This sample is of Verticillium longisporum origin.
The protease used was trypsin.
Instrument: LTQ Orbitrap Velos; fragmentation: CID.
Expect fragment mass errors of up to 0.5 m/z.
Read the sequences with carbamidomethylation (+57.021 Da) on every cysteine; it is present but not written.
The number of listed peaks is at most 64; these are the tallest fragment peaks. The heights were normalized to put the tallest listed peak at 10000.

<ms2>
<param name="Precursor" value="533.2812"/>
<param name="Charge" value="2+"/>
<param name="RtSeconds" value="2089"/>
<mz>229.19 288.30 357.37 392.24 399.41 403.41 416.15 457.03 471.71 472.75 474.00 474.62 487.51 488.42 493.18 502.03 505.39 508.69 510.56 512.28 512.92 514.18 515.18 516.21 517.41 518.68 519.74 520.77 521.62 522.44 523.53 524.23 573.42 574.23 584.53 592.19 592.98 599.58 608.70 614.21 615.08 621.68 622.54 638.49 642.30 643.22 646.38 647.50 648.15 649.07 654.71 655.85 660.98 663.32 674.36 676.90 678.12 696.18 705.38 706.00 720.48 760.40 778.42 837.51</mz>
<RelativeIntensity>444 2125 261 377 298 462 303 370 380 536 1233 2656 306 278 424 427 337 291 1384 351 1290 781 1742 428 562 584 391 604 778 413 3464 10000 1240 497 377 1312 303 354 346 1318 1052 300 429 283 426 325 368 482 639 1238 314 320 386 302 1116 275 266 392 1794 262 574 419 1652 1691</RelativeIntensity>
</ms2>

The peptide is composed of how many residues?
Length: 9 residues.

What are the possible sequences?
IDYTVADIR
Confidence: firm, 99%

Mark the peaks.
y2 288.30, y3 403.41, y5 573.42, y6 674.36, y7 837.51, b2 229.19, b3 392.24, b4 493.18, b5 592.19, b6 663.32, b7 778.42, b7-H2O 760.40, prec-H2O^2 524.23

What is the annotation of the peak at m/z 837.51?
The ion at m/z 837.51 is y7, corresponding to the last 7 residues (YTVADIR), charge 1+.

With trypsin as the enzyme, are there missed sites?
Zero missed sites.

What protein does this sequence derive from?
Mono- and diacylglycerol lipase like protein (HYQ45_016468, A0A8I3AJ55), residues 264 to 272 (shared; other genes: 2).